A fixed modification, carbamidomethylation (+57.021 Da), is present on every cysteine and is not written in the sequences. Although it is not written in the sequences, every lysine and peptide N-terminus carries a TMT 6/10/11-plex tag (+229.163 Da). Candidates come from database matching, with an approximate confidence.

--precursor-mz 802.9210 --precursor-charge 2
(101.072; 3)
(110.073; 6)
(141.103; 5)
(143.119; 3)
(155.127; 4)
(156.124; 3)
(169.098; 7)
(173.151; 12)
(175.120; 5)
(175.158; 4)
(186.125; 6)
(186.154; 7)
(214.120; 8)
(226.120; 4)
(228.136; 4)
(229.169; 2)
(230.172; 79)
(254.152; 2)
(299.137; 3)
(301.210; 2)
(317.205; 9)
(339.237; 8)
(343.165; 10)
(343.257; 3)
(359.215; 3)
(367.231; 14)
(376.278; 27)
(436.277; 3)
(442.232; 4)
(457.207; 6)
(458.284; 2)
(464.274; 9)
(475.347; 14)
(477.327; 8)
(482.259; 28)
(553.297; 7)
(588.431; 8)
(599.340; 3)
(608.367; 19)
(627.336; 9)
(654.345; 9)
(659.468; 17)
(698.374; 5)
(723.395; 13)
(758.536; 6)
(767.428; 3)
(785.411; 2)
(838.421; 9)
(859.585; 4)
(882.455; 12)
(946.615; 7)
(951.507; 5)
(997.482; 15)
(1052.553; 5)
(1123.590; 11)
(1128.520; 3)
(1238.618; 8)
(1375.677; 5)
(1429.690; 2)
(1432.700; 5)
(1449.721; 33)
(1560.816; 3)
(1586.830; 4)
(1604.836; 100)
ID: HDATIDDMTK (confident, 99%)
PTMs: only the fixed ones | Precursor mass error: -0.4 ppm | Backbone bonds with an ion: 9 of 9 | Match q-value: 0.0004 | Order taken from the database: none
Fragment matches:
m/z 110.073: immonium H
m/z 230.172: tag ion
m/z 339.237: a1
m/z 367.231: b1
m/z 376.278: y1
m/z 477.327: y2
m/z 482.259: b2
m/z 553.297: b3
m/z 608.367: y3
m/z 654.345: b4
m/z 723.395: y4
m/z 767.428: b5
m/z 838.421: y5
m/z 882.455: b6
m/z 951.507: y6
m/z 997.482: b7
m/z 1052.553: y7
m/z 1123.590: y8
m/z 1128.520: b8
m/z 1238.618: y9
m/z 1604.836: prec

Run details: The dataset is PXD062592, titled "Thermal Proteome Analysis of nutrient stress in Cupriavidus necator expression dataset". Species of origin: Cupriavidus necator H16. Proteins were cut into peptides with trypsin. Acquisition instrument: Q Exactive. Charge deconvolution was applied to those fragments whose charge was readable.